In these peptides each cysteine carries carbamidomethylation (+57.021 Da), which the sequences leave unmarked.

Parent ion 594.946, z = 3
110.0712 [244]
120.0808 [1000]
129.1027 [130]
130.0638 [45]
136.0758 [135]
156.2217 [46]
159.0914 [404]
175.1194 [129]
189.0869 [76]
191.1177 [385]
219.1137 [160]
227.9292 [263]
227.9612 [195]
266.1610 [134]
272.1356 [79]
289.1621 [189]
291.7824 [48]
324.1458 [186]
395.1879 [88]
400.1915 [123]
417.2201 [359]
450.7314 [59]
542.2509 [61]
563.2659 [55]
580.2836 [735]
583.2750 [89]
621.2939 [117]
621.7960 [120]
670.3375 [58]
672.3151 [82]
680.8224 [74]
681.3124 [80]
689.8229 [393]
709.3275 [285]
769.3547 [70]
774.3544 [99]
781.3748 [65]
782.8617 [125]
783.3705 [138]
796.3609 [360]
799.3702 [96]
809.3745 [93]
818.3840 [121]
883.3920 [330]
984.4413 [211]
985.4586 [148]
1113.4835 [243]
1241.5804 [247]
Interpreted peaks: 175.12 is y_1 +R; 289.16 is y_2 +N; 417.22 is y_3 +Q; 580.28 is y_4 +Y; 709.33 is y_5 +E; 796.36 is y_6 +S; 883.39 is y_7 +S; 984.44 is y_8 +T; 1113.48 is y_9 +E; 1241.58 is y_10 +K; 621.29 is y_10++; 689.82 is y_11++ +H; 782.86 is y_12++ +W; 818.38 is y_13++ +A; 219.11 is b_2 +FA; 542.25 is b_4 +WH; 272.14 is y_2-NH3; 680.82 is y_11-H2O++; 681.31 is y_11-NH3++; 774.35 is y_12-NH3++; 809.37 is y_13-H2O++; 781.37 is b_6-H2O; 191.12 is a_2; 189.09 is int(TS); 266.16 is int(HK); 324.15 is int(WH); 110.07 is H immonium; 120.08 is F immonium; 136.08 is Y immonium; 159.09 is W immonium; 621.80 is y_10++ iso1; 783.37 is y_12++ iso1
Shortlist:
#1 FAWHKETSSEYQNR | near certain
Chemical formula: C79H111N23O25 | Intensity explained: 82% | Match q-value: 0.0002 | From protein: Histamine N-methyltransferase (Hnmt, A0AAX6RA49) | Protein positions: 125-138 | Taxon: Heterocephalus glaber | Observed mass: 1781.816 Da | Order taken from the database: none

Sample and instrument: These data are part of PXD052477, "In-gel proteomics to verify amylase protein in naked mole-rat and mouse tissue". Organisms in this study: Mus musculus and Heterocephalus glaber. The protease here was trypsin. Instrument: Orbitrap Exploris 480, HCD.